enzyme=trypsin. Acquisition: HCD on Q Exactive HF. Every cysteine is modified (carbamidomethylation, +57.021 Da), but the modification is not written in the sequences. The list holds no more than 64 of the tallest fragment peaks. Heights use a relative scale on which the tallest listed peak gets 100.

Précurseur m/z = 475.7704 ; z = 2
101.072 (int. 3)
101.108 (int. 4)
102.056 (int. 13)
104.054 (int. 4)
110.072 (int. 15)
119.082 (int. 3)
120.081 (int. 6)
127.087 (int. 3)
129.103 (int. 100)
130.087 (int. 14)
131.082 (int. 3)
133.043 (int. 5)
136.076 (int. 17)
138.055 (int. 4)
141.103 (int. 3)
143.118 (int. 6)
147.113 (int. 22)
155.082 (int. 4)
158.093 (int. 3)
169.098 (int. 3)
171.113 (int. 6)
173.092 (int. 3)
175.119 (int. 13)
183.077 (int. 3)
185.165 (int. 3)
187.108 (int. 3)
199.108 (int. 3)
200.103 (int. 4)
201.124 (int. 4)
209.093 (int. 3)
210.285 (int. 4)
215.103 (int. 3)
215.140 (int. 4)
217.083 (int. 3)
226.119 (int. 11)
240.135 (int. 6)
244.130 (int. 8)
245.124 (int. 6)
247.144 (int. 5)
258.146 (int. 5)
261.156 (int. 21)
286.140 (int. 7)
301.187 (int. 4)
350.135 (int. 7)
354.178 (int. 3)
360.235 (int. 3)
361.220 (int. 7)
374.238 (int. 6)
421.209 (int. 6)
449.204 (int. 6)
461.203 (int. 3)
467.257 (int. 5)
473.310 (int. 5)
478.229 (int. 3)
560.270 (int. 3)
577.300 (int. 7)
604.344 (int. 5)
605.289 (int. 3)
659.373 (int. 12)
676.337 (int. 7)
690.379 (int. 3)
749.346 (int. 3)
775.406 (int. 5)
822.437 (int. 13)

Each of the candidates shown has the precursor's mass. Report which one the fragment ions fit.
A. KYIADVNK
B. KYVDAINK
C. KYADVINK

Answer C: KYADVINK.

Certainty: 99%
Ions assigned: a1 101.108, y1-18 129.103, y1-17 130.087, immonium Y 136.076, y1 147.113, y2-17 244.130, y2 261.156, int. ADV 286.140, int. YAD 350.135, y3 374.238, int. YADV 449.204, b4-17 461.203, p-17(2+) 467.257, y4 473.310, b4 478.229, b5-17 560.270, b5 577.300, y6 659.373, b6 690.379, y7 822.437